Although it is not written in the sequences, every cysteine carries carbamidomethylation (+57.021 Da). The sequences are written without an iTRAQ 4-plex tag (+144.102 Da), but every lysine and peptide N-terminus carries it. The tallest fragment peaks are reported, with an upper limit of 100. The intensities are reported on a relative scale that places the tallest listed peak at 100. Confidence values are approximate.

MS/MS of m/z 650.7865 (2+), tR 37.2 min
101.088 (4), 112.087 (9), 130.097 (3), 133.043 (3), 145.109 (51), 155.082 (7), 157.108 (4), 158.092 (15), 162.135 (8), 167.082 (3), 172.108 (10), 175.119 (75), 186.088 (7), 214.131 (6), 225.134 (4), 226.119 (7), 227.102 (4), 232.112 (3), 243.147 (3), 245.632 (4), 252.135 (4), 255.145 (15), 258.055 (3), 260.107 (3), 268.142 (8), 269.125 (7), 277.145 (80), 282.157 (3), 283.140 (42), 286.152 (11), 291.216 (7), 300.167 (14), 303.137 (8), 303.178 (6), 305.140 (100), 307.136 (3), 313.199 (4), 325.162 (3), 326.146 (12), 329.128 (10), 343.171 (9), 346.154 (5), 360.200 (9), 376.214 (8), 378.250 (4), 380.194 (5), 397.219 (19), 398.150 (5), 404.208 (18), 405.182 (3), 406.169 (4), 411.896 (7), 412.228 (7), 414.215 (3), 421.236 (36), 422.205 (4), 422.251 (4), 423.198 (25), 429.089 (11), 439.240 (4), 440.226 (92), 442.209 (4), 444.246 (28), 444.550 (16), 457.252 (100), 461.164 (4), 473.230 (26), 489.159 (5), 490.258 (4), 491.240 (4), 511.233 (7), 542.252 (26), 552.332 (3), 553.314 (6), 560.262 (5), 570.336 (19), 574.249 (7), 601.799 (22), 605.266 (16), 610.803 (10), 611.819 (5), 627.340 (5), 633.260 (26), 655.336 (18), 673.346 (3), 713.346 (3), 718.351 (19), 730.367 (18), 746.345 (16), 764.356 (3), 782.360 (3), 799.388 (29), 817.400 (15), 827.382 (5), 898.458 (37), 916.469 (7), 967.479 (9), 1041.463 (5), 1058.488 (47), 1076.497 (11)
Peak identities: 175.119 -> y1 +R; 303.178 -> y2 +Q; 360.200 -> y3 +G; 457.252 -> y4 +P; 570.336 -> y5 +L; 730.367 -> y6 +C; 305.140 -> b1 +C; 404.208 -> b2 +V; 157.108 -> y1-H2O; 158.092 -> y1-NH3; 286.152 -> y2-NH3; 343.171 -> y3-NH3; 439.240 -> y4-H2O; 440.226 -> y4-NH3; 553.314 -> y5-NH3; 713.346 -> y6-NH3; 799.388 -> y7-H3PO4; 898.458 -> y8-H3PO4; 473.230 -> b3-H3PO4; 633.260 -> b4-H3PO4; 746.345 -> b5-H3PO4; 277.145 -> a1; 376.214 -> a2; 601.799 -> precursor-H3PO4(2+); 155.082 -> internal PG; 186.088 -> internal GQ; 283.140 -> internal PGQ; 112.087 -> imm. R-NH3; 133.043 -> imm. C(cam); 145.109 -> intact tag
Sequences that fit: {"CVS[Phospho]CLPGQR": "99%"}
Mass error: -0.2 ppm
Intensity explained: 59%
Species: Homo sapiens
Precursor neutral mass: 1299.558 Da
Order taken from the database: none

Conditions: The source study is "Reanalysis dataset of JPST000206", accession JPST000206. Organism of origin: Homo sapiens. Quantitative phosphoproteomics comparing a metastatic clone of the colorectal cancer cell line HCT116 with its non-metastatic parent clone. Sample conditions: strain: HCT116; material: cells; extract: IMAC phosphopeptide enrichment; itraq mix: metastatic clone (116, 117) and non-metastatic parent clone (114, 115). The digest was prepared with trypsin. Instrument for these spectra: LTQ Orbitrap Velos.